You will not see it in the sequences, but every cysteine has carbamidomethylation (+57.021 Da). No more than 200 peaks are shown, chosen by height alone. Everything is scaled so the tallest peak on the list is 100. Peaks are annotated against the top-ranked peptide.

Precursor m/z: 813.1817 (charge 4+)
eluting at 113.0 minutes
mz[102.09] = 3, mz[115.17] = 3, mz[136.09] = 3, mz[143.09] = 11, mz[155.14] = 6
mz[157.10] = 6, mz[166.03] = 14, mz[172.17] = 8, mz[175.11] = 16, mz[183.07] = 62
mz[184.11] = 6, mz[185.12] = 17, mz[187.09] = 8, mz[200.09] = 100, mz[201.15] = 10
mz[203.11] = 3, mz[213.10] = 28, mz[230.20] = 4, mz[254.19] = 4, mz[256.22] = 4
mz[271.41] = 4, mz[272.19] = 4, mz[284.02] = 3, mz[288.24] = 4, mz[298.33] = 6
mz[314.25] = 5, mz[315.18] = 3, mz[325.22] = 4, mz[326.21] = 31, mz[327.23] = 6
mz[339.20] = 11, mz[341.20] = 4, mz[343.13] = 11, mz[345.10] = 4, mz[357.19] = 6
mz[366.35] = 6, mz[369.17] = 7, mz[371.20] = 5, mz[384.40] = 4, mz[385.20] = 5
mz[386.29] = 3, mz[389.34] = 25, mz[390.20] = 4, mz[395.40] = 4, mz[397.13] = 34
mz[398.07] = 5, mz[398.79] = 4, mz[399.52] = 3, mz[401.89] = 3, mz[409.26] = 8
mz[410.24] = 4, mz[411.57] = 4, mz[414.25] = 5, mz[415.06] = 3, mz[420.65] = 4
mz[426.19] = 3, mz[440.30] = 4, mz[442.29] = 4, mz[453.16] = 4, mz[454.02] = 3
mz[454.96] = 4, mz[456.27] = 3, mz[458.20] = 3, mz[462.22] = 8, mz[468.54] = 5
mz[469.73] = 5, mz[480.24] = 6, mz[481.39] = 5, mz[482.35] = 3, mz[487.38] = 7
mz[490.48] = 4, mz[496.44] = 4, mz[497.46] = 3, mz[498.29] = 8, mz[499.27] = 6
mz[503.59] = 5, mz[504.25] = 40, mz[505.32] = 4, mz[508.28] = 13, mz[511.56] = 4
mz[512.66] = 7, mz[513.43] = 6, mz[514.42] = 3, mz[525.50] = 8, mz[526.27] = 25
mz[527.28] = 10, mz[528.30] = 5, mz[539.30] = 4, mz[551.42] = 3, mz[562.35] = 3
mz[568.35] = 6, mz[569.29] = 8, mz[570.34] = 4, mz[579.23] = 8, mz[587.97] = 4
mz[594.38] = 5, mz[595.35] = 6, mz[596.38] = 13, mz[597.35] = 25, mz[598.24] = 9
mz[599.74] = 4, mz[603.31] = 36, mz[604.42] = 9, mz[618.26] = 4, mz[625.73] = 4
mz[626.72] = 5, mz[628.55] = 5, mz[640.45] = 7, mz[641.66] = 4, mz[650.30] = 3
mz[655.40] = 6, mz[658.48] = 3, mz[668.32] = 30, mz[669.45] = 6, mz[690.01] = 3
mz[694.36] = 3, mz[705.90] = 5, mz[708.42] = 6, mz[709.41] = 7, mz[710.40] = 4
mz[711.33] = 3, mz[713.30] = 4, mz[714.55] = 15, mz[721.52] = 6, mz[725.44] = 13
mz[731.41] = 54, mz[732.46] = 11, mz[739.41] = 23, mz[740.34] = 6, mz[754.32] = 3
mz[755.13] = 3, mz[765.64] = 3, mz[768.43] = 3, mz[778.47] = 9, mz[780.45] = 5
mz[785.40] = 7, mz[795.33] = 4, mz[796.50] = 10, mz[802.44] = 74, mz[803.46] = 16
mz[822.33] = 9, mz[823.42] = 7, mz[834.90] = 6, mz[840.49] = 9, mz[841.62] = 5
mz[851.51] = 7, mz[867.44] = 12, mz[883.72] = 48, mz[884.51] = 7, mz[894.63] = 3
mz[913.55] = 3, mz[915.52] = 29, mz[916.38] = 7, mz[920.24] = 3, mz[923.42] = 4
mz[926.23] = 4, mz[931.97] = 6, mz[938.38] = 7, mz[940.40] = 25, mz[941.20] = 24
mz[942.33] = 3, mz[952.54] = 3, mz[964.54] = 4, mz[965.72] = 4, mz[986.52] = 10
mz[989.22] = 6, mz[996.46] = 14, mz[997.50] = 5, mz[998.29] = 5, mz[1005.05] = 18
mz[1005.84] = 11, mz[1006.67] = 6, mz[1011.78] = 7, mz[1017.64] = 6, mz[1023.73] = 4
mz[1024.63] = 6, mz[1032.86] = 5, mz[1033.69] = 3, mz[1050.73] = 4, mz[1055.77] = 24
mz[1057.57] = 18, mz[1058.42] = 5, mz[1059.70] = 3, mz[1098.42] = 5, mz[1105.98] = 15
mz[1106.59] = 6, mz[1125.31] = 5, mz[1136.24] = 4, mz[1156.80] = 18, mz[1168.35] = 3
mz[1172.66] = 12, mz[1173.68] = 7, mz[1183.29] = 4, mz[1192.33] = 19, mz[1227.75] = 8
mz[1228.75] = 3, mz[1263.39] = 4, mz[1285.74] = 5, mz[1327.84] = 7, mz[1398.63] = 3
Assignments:
ion	m/z
y1	175.11
y2	288.24
y3	389.34
y4	504.25
y5	603.31
y6	731.41
y7	802.44
y8	915.52
y9	986.52
y10	1057.57
y11	1172.66
y12	1285.74
y13 2+	714.55
y16 2+	883.72
y17 2+	940.40
y18 2+	1005.05
y19 2+	1055.77
y20 2+	1105.98
y21 2+	1156.80
y22 2+	1192.33
b2	200.09
b6	596.38
b7	725.44
b8	796.50
b9	867.44
b10	938.38
b2-NH3	183.07
b5-NH3	508.28
y14 2+ or b8-H2O	778.47
y3 iso1	390.20
y4 iso1	505.32
y5 iso1	604.42
y6 iso1	732.46
y7 iso1	803.46
y8 iso1	916.38
y10 iso1	1058.42
y11 iso1	1173.68
Putative IDs:
1. AQPDLAEAAATTTENPLQK[+14.0157]IDAALAQVDTLR - 0.70
2. AQPDLAEAAATTTENPLQKID[+14.0157]AALAQVDTLR - 0.15
The site of the modification is ambiguous.
Measured neutral mass: 3248.698 Da

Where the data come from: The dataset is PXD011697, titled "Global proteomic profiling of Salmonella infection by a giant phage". Organism: Salmonella phage SPN3US. The sample: material: cells; medium: M9CA medium with glucose. The proteins had been digested by trypsin. MS used: Orbitrap Fusion Lumos. Fragment m/z values are accurate only to about 0.5.